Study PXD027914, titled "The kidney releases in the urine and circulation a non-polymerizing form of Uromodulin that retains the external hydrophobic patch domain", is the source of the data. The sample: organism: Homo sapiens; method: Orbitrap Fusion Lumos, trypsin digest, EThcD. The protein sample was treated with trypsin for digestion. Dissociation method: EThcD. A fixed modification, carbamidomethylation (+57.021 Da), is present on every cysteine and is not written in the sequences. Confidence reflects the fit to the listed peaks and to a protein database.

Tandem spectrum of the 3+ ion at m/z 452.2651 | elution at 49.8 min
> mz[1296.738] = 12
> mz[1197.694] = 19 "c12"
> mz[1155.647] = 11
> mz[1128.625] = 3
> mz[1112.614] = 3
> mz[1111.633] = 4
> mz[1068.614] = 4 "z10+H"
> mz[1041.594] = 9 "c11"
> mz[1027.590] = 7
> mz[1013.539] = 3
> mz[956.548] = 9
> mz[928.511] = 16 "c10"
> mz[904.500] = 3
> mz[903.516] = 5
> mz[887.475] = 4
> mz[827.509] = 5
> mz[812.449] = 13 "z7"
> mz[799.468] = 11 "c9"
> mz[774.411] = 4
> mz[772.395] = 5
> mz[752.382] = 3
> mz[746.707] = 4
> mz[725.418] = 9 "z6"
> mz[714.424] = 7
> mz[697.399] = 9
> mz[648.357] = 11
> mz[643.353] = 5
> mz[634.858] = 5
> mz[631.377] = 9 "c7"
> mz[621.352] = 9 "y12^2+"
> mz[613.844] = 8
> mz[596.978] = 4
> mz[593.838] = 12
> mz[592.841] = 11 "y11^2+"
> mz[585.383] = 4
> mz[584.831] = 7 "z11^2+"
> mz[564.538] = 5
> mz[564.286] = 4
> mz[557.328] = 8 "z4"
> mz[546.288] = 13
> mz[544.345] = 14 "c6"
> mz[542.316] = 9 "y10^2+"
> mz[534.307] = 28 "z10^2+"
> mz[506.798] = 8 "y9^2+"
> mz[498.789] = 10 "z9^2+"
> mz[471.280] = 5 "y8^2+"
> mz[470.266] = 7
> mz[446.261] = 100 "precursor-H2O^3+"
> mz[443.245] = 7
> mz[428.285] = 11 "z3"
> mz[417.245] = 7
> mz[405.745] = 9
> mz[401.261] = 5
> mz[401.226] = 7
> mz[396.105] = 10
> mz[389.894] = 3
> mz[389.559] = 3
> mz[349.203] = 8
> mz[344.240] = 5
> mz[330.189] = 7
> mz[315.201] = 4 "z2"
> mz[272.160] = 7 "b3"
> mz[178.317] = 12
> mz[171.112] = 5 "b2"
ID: LGTAAISAPELRR (firm)
Modifications: none
Share of listed intensity explained: 55%
Cleavages seen: 11 of 12
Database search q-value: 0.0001
Observed mass: 1353.773 Da